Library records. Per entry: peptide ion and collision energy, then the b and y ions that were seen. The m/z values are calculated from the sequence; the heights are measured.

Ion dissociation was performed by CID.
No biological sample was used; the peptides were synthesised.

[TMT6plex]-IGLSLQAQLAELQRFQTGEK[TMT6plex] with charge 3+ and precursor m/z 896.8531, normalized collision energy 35
343.254 186 b1
376.276 232 y1
400.276 163 b2
505.318 46 y2
513.360 232 b3
562.340 186 y3
600.392 302 b4
663.387 186 y4
668.383 627 y9 2+
713.476 139 b5
732.904 186 y10 2+
768.423 116 y11 2+
791.446 116 y5
824.965 232 y12 2+
841.534 302 b6
876.022 651 b14 2+
888.994 46 y13 2+
912.572 116 b7
924.512 372 y14 2+
938.514 302 y6
949.557 46 b15 2+
988.542 395 y15 2+
1013.586 256 b16 2+
1040.630 256 b8
1045.084 372 y16 2+
1064.110 46 b17 2+
1088.600 790 y17 2+
1092.621 93 b18 2+
1094.616 70 y7
1145.142 116 y18 2+
1153.714 209 b9
1157.142 395 b19 2+
1173.653 999 y19 2+
1222.674 93 y8
1224.751 186 b10
1335.758 70 y9
1353.794 279 b11
1464.801 46 y10
1466.878 70 b12
1535.838 70 y11
1594.937 23 b13
1648.922 23 y12
1848.018 23 y14

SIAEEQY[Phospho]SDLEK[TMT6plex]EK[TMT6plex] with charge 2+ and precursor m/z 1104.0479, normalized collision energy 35
376.276 490 y1
401.203 20 b4
505.318 210 y2
530.246 70 b5
653.885 70 y7 2+
658.304 40 b6
775.399 130 y8 2+
839.429 60 y9 2+
851.892 40 b12 2+
862.576 909 y3
901.334 140 b7
903.950 70 y10 2+
916.414 50 b13 2+
968.471 210 y11 2+
988.366 130 b8
991.619 350 y4
1003.990 999 y12 2+
1060.532 609 y13 2+
1104.703 50 y5
1216.477 30 b10
1219.730 210 y6
1306.762 450 y7
1345.520 60 b11
1549.792 100 y8
1677.850 10 y9
1702.777 150 b12
1831.820 250 b13
1935.935 20 y11

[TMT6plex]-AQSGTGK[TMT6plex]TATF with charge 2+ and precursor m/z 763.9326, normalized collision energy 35
301.207 180 b1
429.266 230 b2
516.298 190 b3
544.827 330 b7 2+
549.803 20 y9 2+
573.319 220 b4
595.351 629 b8 2+
613.833 20 y10 2+
630.869 999 b9 2+
674.367 120 b5
681.393 909 b10 2+
731.389 380 b6
796.477 60 y5
853.498 170 y6
954.546 90 y7
1011.567 240 y8
1088.646 40 b7
1098.599 350 y9
1189.694 10 b8
1226.658 200 y10
1260.731 10 b9

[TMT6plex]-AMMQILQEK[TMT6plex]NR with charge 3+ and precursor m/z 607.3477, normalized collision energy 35
301.207 148 b1
323.714 222 y3 2+
388.235 37 y4 2+
432.248 259 b2
452.264 37 y5 2+
508.806 111 y6 2+
563.288 259 b3
565.348 148 y7 2+
629.377 185 y8 2+
646.420 74 y3
691.347 814 b4
694.898 296 y9 2+
760.418 518 y10 2+
766.441 296 b9 2+
775.462 185 y4
804.431 555 b5
823.462 999 b10 2+
903.521 148 y5
917.515 185 b6
1016.605 148 y6
1045.574 74 b7
1129.689 37 y7
1174.616 111 b8

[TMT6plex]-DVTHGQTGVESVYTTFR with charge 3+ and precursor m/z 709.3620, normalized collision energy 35
322.187 20 y2
341.690 50 b4 2+
344.177 10 y5 2+
345.197 110 b1
370.200 70 b5 2+
423.235 30 y3
434.230 250 b6 2+
444.266 40 b2
484.754 110 b7 2+
501.748 30 y8 2+
513.264 290 b8 2+
524.283 90 y4
545.313 140 b3
551.282 10 y9 2+
562.799 270 b9 2+
627.320 240 b10 2+
630.317 30 y11 2+
670.836 90 b11 2+
682.372 250 b4
687.346 999 y5
694.346 110 y12 2+
720.370 40 b12 2+
722.857 20 y13 2+
739.394 70 b5
786.414 110 y6
791.386 30 y14 2+
801.902 30 b13 2+
841.910 10 y15 2+
852.426 10 b14 2+
867.452 50 b6
873.446 300 y7
891.444 60 y16 2+
902.949 20 b15 2+
968.500 30 b7
976.484 70 b16 2+
1002.489 370 y8
1101.557 80 y9
1158.579 180 y10
1259.627 130 y11
1444.707 20 y13

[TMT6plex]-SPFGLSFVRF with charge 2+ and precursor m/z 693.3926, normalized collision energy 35
317.202 442 b1
322.187 33 y2
384.724 16 y6 2+
414.255 33 b2
421.256 16 y3
535.295 33 y9 2+
561.323 82 b3
568.324 33 y4
610.853 508 b9 2+
618.345 115 b4
655.356 115 y5
731.429 164 b5
768.440 33 y6
818.461 197 b6
825.462 98 y7
965.529 197 b7
972.530 49 y8
1064.598 164 b8
1069.583 999 y9

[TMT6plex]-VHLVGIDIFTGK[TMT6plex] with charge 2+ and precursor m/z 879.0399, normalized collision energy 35
329.239 220 b1
376.276 60 y1
433.297 130 y2
466.298 420 b2
482.295 10 b7 2+
534.345 180 y3
579.382 589 b3
678.450 549 b4
681.413 310 y4
691.406 10 b11 2+
714.924 200 y11 2+
735.471 240 b5
794.497 649 y5
848.556 250 b6
909.524 440 y6
963.582 529 b7
1022.608 150 y7
1076.667 140 b8
1079.630 999 y8
1178.698 639 y9
1223.735 90 b9
1291.782 250 y10
1324.783 20 b10
1381.804 30 b11
1428.841 340 y11

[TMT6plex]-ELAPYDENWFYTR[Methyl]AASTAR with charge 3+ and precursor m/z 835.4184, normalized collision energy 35
288.659 200 y6 2+
359.213 200 b1
373.717 10 y7 2+
434.236 20 y4
472.297 240 b2
505.273 90 y5
543.334 460 b3
576.310 120 y6
579.307 20 y10 2+
640.387 20 b4
672.346 30 y11 2+
729.368 340 y12 2+
746.427 10 y7
793.889 999 y13 2+
803.450 210 b5
847.474 20 y8
851.403 20 y14 2+
918.477 360 b6
932.934 20 y15 2+
964.973 60 b13 2+
981.461 679 y16 2+
1000.491 40 b14 2+
1016.979 330 y17 2+
1036.010 50 b15 2+
1047.520 120 b7
1073.521 440 y18 2+
1079.526 70 b16 2+
1130.050 120 b17 2+
1157.606 40 y10
1161.562 170 b8
1165.568 160 b18 2+
1347.642 50 b9
1494.710 20 b10